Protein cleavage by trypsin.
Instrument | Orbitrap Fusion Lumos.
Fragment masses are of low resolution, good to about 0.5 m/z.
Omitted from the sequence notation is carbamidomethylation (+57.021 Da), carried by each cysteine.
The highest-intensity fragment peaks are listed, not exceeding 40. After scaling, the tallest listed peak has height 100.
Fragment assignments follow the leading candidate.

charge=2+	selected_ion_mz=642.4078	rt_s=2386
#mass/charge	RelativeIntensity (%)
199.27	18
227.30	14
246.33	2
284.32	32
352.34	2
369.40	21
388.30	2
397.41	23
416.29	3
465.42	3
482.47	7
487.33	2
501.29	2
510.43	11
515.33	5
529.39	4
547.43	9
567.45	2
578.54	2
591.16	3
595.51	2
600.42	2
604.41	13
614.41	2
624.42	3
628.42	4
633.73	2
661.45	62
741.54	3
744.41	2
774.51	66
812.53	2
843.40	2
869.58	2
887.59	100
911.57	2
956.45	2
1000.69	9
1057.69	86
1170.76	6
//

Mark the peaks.
887.59 [y_9] | 1057.69 [y_11] | 774.51 [y_8] | 661.45 [y_7] | 284.32 [b_3] | 397.41 [b_4] | 369.40 [a_4] | 199.27 [a_2] | 227.30 [b_2] | 604.41 [y_6] | 510.43 [b_5] | 547.43 [y_5] | 1000.69 [y_10] | 482.47 [a_5] | 1170.76 [y_12] | 246.33 [y_2] | 869.58 [y_9-H2O]

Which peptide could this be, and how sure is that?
{"LLGLIIGGPGFVK": "99%"}

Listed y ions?
y2, y5, y6, y7, y8, y9, y10, y11 and y12.